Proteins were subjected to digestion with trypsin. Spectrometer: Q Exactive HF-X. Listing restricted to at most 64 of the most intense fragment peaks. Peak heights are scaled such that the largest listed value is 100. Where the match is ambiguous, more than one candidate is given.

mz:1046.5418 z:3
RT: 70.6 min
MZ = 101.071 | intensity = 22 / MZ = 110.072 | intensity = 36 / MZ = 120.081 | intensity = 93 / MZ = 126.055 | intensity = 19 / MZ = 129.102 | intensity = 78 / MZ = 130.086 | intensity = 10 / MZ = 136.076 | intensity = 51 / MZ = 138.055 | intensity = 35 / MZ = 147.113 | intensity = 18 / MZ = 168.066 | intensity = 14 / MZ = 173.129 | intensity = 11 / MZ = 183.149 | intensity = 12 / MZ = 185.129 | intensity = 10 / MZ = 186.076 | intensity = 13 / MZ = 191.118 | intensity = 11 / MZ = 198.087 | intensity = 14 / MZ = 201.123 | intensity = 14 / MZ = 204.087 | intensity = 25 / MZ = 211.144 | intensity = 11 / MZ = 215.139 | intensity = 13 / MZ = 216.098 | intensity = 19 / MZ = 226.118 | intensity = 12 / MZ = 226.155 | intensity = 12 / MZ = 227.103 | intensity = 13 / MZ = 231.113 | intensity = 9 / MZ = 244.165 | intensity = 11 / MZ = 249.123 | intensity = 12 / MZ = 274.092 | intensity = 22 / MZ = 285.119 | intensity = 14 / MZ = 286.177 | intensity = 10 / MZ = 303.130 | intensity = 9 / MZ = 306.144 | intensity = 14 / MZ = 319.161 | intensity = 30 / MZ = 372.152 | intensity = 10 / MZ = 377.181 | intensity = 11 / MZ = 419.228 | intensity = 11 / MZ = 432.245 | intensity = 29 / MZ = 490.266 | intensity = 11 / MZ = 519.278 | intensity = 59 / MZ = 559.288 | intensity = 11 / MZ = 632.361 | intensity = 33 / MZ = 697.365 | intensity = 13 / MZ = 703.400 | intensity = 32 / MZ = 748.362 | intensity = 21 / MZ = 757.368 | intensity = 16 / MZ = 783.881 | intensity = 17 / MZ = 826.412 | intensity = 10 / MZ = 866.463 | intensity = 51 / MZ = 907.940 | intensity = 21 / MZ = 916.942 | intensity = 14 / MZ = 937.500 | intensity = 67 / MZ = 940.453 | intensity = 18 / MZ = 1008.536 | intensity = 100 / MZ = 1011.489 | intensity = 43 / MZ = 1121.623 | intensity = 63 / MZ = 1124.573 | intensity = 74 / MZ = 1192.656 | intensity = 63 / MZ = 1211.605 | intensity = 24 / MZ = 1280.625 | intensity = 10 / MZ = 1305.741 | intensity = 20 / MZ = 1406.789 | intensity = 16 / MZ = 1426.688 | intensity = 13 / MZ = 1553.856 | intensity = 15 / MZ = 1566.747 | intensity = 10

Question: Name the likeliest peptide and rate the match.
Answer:
* ADIFLHENALSSQSAFTLAIAAYALSLGDK (confidence 99%)

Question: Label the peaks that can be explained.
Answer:
- 147.113: y1
- 319.161: y3
- 432.245: y4
- 519.278: y5
- 632.361: y6
- 703.400: y7
- 866.463: y8
- 937.500: y9
- 1008.536: y10
- 1121.623: y11
- 1192.656: y12
- 1305.741: y13
- 1406.789: y14
- 1553.856: y15
- 697.365: b6
- 826.412: b7
- 940.453: b8
- 1011.489: b9
- 1124.573: b10
- 1211.605: b11
- 1426.688: b13
- 757.368: b14++
- 916.942: b17++
- 129.102: y1-H2O
- 130.086: y1-NH3
- 1280.625: b12-H2O
- 748.362: b14-H2O++
- 1566.747: b15-H2O
- 783.881: b15-H2O++
- 907.940: b17-H2O++
- 173.129: internal LS-CO
- 185.129: internal AL
- 198.087: internal SQ-H2O
- 201.123: internal LS
- 215.139: internal TL
- 216.098: internal SQ
- 231.113: internal FT-H2O
- 249.123: internal FT
- 285.119: internal SSQ-H2O
- 286.177: internal TLA
- 303.130: internal SSQ
- 306.144: internal SAF
- 377.181: internal AAYA
- 419.228: internal IAAY
- 101.071: immonium Q
- 110.072: immonium H
- 120.081: immonium F
- 136.076: immonium Y

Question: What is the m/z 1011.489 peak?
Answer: What appears at m/z 1011.489 is b9, namely the first 9 residues (ADIFLHENA), charge 1+.

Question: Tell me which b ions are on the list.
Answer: b6, b7, b8, b9, b10, b11, b13, b14 and b17.

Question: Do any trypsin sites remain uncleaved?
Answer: Count: 0.